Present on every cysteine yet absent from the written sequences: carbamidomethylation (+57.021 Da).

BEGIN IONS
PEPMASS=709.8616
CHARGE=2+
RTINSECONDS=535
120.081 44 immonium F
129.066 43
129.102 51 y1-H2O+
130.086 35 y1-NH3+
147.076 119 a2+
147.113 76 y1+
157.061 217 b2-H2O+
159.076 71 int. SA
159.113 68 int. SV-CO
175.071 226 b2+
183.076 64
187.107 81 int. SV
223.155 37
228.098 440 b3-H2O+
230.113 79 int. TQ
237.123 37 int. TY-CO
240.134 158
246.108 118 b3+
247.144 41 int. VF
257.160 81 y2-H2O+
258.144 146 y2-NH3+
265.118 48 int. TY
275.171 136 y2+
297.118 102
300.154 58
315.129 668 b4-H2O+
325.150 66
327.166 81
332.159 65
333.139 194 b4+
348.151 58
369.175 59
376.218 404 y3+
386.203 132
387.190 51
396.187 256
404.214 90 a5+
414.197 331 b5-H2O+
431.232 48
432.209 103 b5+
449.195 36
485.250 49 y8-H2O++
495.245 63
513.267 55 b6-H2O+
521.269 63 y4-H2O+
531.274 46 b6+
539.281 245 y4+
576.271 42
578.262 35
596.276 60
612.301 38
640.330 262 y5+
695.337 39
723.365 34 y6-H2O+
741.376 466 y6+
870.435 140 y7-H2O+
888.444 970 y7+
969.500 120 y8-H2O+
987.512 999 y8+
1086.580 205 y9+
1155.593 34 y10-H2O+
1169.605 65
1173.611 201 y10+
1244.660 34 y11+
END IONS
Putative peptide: SSASVVFTTYTQK (0.99)
Mods: none
Explained intensity: 83%
Precursor neutral mass: 1417.709 Da

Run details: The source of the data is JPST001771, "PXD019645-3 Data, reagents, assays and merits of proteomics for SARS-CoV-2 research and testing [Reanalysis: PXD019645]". Proteins were subjected to digestion with trypsin. Acquisition was done on Orbitrap Fusion Lumos.